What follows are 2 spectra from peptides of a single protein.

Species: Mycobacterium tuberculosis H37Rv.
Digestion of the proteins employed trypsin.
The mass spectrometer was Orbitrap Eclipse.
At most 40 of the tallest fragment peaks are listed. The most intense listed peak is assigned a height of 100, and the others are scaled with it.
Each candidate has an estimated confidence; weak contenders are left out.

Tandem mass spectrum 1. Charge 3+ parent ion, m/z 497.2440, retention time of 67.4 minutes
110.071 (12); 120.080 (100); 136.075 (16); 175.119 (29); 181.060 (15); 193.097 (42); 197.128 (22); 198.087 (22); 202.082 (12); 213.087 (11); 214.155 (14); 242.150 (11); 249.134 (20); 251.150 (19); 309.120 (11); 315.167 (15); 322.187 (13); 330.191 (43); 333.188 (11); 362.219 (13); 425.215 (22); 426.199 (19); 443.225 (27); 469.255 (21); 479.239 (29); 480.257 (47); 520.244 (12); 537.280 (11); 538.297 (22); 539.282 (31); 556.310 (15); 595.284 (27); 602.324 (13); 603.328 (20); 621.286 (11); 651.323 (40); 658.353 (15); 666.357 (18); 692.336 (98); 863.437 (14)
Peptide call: LHATNNFPDFTGR (confidence 0.99)
Peak annotations: 110.071 = imm H; 120.080 = imm F; 175.119 = y1; 213.087 = PD internal; 251.150 = b2; 322.187 = b3; 333.188 = y3; 480.257 = y4; 537.280 = b5; 595.284 = y5; 621.286 = b11-17^2; 651.323 = b6; 692.336 = y6

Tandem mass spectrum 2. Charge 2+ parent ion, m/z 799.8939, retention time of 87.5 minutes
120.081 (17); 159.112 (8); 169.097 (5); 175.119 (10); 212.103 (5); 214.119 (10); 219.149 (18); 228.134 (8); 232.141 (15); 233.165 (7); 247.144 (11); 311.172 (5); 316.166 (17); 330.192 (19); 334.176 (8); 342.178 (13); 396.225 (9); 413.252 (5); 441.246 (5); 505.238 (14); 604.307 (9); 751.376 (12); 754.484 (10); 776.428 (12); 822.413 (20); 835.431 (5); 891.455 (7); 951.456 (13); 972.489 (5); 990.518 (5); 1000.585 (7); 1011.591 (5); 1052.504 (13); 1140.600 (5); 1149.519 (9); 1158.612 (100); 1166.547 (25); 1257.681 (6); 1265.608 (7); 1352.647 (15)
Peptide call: VFSVNTEAFVGTDGR (confidence 0.99)
Peak annotations: 120.081 = imm F; 175.119 = y1; 214.119 = VN internal; 219.149 = a2; 232.141 = y2; 247.144 = b2; 316.166 = b3-18; 334.176 = b3; 505.238 = y5; 604.307 = y6; 751.376 = y7; 822.413 = y8; 951.456 = y9; 1052.504 = y10; 1149.519 = y11-17; 1166.547 = y11; 1265.608 = y12; 1352.647 = y13

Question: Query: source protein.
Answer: Glutamate synthase [NADPH] small chain (gltD, P9WN19).

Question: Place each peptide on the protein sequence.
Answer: LHATNNFPDFTGR (84-96), VFSVNTEAFVGTDGR (353-367).

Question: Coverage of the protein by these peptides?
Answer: The peptides cover 28 of the 488 residues, i.e. 6%.